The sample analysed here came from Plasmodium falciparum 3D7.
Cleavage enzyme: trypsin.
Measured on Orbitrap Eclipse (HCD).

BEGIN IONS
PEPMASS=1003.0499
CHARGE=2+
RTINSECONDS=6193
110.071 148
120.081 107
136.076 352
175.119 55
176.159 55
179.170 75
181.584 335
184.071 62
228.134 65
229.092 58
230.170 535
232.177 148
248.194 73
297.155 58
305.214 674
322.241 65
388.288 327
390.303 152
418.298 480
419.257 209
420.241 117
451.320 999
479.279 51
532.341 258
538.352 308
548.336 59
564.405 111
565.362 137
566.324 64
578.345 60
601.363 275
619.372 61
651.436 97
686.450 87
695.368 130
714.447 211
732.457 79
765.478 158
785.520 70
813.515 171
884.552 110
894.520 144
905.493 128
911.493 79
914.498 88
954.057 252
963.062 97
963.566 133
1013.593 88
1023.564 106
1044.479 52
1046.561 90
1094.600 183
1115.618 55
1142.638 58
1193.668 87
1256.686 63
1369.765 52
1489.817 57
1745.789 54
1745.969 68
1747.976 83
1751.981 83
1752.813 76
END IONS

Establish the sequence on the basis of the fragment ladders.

From precursor m/z 1003.0499 and charge 2+, the neutral mass comes to 2004.085 Da.

y-ion series, C-terminus onward, starting at 19.018 (water plus a proton):
y1 451.320: +432.302 = K(+304.21)
y2 538.352: +87.032 = S
y3 651.436: +113.084 = L/I
y4 765.478: +114.042 = N
y5 894.520: +129.042 = E
y6 1023.564: +129.044 = E
y7 1094.600: +71.036 = A
y8 1193.668: +99.068 = V
What is left from the last y ion to MH+: 811.42 = residues not identified by this step

b fragments, read from the N-terminus, starting with one proton (1.007):
b1 418.298: +417.291 = L/I with the terminal +304.21
b2 532.341: +114.043 = N
b? 911.493: +379.152 = residues not identified by this step

From b 532.341, y 1193.668 and the neutral mass: 280.09 = residues not identified by this step

Partial sequence: (+304.21)-LN<gap 280.09>VAEENLSK(+304.21). Each L may be isoleucine.

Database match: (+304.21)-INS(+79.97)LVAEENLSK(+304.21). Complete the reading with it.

- S(+79.97)L: calculated 280.082, observed 280.09
The whole peptide comes to 2004.079 Da, against 2004.085 measured.

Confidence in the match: very strong, 99%
Peaks accounted for: internal-NL (228.134); whole tag (305.214); a1 (390.303); b1 (418.298); y1 (451.320); b2 (532.341); y2 (538.352); b3-H3PO4 (601.363); y3 (651.436); b4-H3PO4 (714.447); y4 (765.478); b5-H3PO4 (813.515); b6-H3PO4 (884.552); y5 (894.520); b5 (911.493); precursor-H3PO4++ (954.057); b7-H3PO4 (1013.593); y6 (1023.564); y7 (1094.600); b8-H3PO4 (1142.638); y8 (1193.668); b9-H3PO4 (1256.686); b10-H3PO4 (1369.765); y11-H3PO4 (1489.817)